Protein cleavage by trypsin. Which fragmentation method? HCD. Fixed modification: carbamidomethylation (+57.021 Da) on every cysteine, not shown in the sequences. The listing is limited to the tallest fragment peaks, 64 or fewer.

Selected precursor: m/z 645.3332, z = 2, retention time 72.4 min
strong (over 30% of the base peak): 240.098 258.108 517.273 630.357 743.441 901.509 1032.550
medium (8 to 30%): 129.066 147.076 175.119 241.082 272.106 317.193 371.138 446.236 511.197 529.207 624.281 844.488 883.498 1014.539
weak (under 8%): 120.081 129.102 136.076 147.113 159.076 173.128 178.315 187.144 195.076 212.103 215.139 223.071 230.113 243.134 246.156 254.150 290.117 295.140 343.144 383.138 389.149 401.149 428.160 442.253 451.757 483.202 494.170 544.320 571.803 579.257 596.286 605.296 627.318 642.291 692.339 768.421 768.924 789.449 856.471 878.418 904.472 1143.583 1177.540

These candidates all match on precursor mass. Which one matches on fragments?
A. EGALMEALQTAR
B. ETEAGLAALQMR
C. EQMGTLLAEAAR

C, that is, EQMGTLLAEAAR.

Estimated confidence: secure
Fragment annotation:
internal-GT: 159.076
y1: 175.119
internal-TL-28: 187.144
internal-TL: 215.139
a2: 230.113
b2-18: 240.098
b2-17: 241.082
y2: 246.156
b2: 258.108
internal-MGT-18: 272.106
internal-MGT: 290.117
y3: 317.193
b3-18: 371.138
b3: 389.149
b4-18: 428.160
y9-18^2: 442.253
y4: 446.236
y5: 517.273
b5-18: 529.207
y11-18^2: 571.803
y6: 630.357
b6-18: 642.291
y7: 743.441
y8: 844.488
y9-18: 883.498
y9: 901.509
y10-18: 1014.539
y10: 1032.550
y11-17: 1143.583
Likely also present: IGGNAWLMDSAR, charge 2, m/z 645.82; its peaks: y5 579.257, y6 692.339, y7 878.418, y11 1177.540